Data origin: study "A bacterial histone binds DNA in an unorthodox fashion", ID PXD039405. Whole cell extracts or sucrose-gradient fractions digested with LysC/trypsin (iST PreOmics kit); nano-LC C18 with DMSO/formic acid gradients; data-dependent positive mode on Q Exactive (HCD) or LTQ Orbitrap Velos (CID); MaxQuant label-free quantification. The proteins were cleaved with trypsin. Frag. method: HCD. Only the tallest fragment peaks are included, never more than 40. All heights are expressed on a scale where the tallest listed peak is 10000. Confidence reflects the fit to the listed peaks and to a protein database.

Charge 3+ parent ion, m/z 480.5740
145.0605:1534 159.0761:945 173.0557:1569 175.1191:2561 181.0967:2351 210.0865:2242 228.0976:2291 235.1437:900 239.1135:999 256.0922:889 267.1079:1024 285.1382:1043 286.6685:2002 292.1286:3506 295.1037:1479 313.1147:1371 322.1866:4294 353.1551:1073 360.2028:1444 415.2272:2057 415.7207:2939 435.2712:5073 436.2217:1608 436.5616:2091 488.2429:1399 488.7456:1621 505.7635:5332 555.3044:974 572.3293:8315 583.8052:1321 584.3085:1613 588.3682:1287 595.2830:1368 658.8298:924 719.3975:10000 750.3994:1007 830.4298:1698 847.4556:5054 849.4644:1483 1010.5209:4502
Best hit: DGTGVYQFHIFR
Reliability: 99%
Mass error: +0.6 ppm
Bonds covered: 9 of 11
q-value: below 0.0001
Measured neutral mass: 1438.700 Da
Order not fixed by the main ion series: D1-G2, G4-V5
Peak annotations:
mz,ion
145.0605,a2
159.0761,internal GT
173.0557,b2
175.1191,y1
256.0922,b3-H2O
286.6685,y4++
292.1286,internal YQ
313.1147,b4-H2O
322.1866,y2
360.2028,y5++
415.7207,y6-NH3++
435.2712,y3
505.7635,y7++
572.3293,y4
583.8052,y9++
584.3085,y9++ 13C
719.3975,y5
830.4298,y6-NH3
847.4556,y6
1010.5209,y7